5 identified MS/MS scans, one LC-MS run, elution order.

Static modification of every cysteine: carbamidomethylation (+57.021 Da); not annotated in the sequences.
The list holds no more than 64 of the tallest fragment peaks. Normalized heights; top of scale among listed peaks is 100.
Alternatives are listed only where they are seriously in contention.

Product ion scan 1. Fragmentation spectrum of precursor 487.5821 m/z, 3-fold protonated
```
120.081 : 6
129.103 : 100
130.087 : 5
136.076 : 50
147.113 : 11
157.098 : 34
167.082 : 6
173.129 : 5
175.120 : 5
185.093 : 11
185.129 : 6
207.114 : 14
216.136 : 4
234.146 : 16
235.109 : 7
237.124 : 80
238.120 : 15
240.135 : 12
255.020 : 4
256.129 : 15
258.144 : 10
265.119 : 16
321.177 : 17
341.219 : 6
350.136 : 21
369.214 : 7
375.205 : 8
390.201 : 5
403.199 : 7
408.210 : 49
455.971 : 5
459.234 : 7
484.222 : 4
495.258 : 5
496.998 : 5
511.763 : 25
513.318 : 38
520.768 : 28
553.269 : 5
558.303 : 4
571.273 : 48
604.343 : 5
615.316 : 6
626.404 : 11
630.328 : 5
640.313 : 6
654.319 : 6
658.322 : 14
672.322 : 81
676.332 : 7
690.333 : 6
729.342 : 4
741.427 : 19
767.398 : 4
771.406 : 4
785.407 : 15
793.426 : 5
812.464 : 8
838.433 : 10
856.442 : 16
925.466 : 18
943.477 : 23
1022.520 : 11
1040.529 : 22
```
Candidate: GVTYPSALTYSSSK
Confidence in the match: 0.99
Chemical formula: C65H101N15O23 | Calculated monoisotopic mass: 1459.7195 Da | Precursor mass error: +3.4 ppm | Observed mass: 1459.724 Da
Labelled peaks: 129.103: a2, 130.087: y1-NH3, 136.076: immonium Y, 147.113: y1, 157.098: b2, 167.082: int(PS-H2O), 185.093: int(PS), 185.129: int(AL), 216.136: y2-H2O, 234.146: y2, 237.124: int(TY-CO), 238.120: int(PSA-H2O), 240.135: b3-H2O, 256.129: int(PSA), 258.144: b3, 265.119: int(TY), 321.177: y3, 369.214: int(PSAL), 390.201: y4-H2O, 403.199: b4-H2O, 408.210: y4, 511.763: y10-H2O++, 520.768: y10++, 571.273: y5, 658.322: b7-H2O, 672.322: y6, 676.332: b7, 767.398: y7-H2O, 771.406: b8-H2O, 785.407: y7, 838.433: y8-H2O, 856.442: y8, 925.466: y9-H2O, 943.477: y9, 1022.520: y10-H2O, 1040.529: y10

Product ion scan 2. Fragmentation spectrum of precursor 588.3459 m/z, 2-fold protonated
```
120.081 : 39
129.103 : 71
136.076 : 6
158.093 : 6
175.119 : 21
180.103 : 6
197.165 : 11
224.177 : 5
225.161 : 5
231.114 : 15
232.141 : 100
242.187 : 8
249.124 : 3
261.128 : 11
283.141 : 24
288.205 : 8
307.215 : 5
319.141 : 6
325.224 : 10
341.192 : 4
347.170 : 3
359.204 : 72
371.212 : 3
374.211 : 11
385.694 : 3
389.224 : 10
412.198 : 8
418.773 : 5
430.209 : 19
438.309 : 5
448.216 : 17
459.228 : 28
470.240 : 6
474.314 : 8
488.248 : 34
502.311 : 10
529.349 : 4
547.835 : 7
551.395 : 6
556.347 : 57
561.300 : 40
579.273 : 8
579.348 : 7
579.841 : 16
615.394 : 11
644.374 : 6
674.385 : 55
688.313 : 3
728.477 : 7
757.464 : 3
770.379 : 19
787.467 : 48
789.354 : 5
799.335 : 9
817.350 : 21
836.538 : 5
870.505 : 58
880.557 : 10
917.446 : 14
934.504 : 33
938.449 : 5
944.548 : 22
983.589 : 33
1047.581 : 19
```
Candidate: KLM[Oxidation]ILITDGR
Confidence in the match: 0.99
Chemical formula: C51H94N14O15S | Calculated monoisotopic mass: 1174.6744 Da | Precursor mass error: +2.4 ppm | Observed mass: 1174.677 Da
Labelled peaks: 158.093: y1-NH3, 175.119: y1, 224.177: b2-H2O, 225.161: b2-NH3, 232.141: y2, 242.187: b2, 261.128: int(LM[Oxidation]), 325.224: b3-CH4SO, 347.170: y3, 371.212: b3-H2O, 374.211: int(LM[Oxidation]I), 389.224: b3, 430.209: y4-H2O, 438.309: b4-CH4SO, 448.216: y4, 474.314: a4, 502.311: b4, 551.395: b5-CH4SO, 556.347: precursor-CH4SO++, 561.300: y5, 579.348: precursor-H2O++, 579.841: precursor-NH3++, 615.394: b5, 674.385: y6, 728.477: b6, 787.467: y7, 870.505: y8-CH4SO, 880.557: b8-CH4SO, 934.504: y8, 944.548: b8, 983.589: y9-CH4SO, 1047.581: y9

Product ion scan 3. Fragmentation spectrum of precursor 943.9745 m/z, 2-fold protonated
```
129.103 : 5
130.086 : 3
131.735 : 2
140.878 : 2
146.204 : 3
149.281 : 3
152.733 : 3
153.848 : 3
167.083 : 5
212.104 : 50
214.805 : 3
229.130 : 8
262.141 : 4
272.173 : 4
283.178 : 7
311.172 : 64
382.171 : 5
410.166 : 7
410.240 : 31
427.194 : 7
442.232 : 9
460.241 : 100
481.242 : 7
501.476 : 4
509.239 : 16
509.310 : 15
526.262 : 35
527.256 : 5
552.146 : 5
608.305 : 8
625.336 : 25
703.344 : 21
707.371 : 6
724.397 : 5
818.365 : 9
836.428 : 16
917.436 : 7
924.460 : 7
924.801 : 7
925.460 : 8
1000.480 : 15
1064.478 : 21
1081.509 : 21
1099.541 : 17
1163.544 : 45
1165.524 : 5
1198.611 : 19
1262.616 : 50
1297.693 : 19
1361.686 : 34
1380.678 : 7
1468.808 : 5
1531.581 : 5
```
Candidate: SGAPNVVVVM[Oxidation]VDGWPTDK
Confidence in the match: 0.99
Chemical formula: C83H131N21O27S | Calculated monoisotopic mass: 1885.9244 Da | Precursor mass error: +5.3 ppm | Observed mass: 1885.934 Da
Labelled peaks: 129.103: y1-H2O, 130.086: y1-NH3, 212.104: int(PN), 262.141: y2, 311.172: int(PNV), 410.166: b5-NH3, 410.240: int(PNVV), 427.194: b5, 442.232: y4-H2O, 460.241: y4, 509.239: b6-NH3, 509.310: int(PNVVV), 526.262: b6, 608.305: b7-NH3, 625.336: b7, 703.344: y6, 707.371: b8-NH3, 724.397: b8, 818.365: y7, 836.428: y15++, 917.436: y8, 1000.480: y9-CH4SO, 1064.478: y9, 1099.541: y10-CH4SO, 1163.544: y10, 1198.611: y11-CH4SO, 1262.616: y11, 1361.686: y12

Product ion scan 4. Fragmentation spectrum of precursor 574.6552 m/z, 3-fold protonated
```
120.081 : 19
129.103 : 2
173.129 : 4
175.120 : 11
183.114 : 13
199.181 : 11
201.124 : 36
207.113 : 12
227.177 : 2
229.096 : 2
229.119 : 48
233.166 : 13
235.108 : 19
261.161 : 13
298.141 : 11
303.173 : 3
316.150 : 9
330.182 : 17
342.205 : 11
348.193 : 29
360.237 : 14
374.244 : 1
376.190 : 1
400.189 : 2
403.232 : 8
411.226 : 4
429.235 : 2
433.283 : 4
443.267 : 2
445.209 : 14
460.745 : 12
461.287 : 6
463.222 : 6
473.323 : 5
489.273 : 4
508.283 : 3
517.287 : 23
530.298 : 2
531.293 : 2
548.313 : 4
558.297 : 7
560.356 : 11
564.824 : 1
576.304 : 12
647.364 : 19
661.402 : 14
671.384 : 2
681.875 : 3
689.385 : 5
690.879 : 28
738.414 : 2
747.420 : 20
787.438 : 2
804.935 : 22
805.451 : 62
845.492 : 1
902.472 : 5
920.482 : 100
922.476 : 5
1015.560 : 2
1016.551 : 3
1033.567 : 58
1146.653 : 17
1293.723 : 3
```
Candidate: IDLSFLIDGSTSIGKR
Confidence in the match: 0.99
Chemical formula: C76H128N20O25 | Calculated monoisotopic mass: 1720.9359 Da | Precursor mass error: +4.5 ppm | Observed mass: 1720.944 Da
Labelled peaks: 120.081: immonium F, 175.120: y1, 199.181: int(LI-CO), 201.124: a2, 207.113: int(SF-CO), 227.177: int(LI), 229.119: b2, 233.166: int(FL-CO), 235.108: int(SF), 261.161: int(FL), 298.141: int(DLS-H2O), 316.150: int(DLS), 330.182: int(LSF-H2O), 342.205: b3, 348.193: int(LSF), 360.237: y3, 374.244: int(FLI), 403.232: y8++, 411.226: b4-H2O, 429.235: b4, 460.745: y9++, 463.222: int(DLSF), 473.323: y4, 489.273: int(FLID), 508.283: y10-H2O++, 517.287: y10++, 548.313: a5, 558.297: b5-H2O, 560.356: y5, 564.824: y11-H2O++, 576.304: b5, 647.364: y12++, 661.402: y6, 671.384: b6-H2O, 681.875: y13-H2O++, 689.385: b6, 690.879: y13++, 738.414: y14-H2O++, 747.420: y14++, 787.438: y8-H2O, 804.935: y15++, 805.451: y8, 902.472: y9-H2O, 920.482: y9, 1015.560: y10-H2O, 1033.567: y10, 1146.653: y11, 1293.723: y12

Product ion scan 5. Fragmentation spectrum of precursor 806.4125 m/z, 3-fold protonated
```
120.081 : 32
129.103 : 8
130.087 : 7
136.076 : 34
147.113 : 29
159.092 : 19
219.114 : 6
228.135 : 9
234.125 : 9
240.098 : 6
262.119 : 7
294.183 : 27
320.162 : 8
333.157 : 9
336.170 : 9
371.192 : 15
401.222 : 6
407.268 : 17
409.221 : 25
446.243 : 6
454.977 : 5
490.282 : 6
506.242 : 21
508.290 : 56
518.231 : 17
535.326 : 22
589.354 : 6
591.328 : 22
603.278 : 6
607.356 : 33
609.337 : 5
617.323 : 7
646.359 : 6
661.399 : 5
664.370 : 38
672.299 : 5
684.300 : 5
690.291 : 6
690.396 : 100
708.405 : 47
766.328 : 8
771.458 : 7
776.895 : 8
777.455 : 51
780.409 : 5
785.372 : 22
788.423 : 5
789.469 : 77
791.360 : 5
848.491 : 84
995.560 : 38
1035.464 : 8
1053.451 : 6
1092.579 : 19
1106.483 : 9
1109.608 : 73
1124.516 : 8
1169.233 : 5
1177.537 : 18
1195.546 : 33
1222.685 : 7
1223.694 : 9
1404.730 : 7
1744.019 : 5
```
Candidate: VGYWSGGTSTGAAINFALEQLFK
Confidence in the match: 0.99
Chemical formula: C112H165N27O33 | Calculated monoisotopic mass: 2416.2063 Da | Precursor mass error: +3.9 ppm | Observed mass: 2416.216 Da
Labelled peaks: 120.081: immonium F, 129.103: a2, 130.087: y1-NH3, 136.076: immonium Y, 147.113: y1, 159.092: immonium W, 219.114: int(FA), 228.135: int(IN), 234.125: int(NF-CO), 262.119: int(NF), 294.183: y2, 320.162: b3, 333.157: int(NFA), 371.192: int(LEQ), 407.268: y3, 446.243: int(AINF), 506.242: b4, 535.326: y4, 646.359: y5-H2O, 664.370: y5, 777.455: y6, 848.491: y7, 995.560: y8, 1035.464: b11-H2O, 1092.579: y9-NH3, 1109.608: y9, 1124.516: b12, 1177.537: b13-H2O, 1195.546: b13, 1222.685: y10, 1223.694: y10 isotope

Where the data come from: Organism(s): Homo sapiens. Proteins were cut into peptides with trypsin. The fragments were produced by HCD.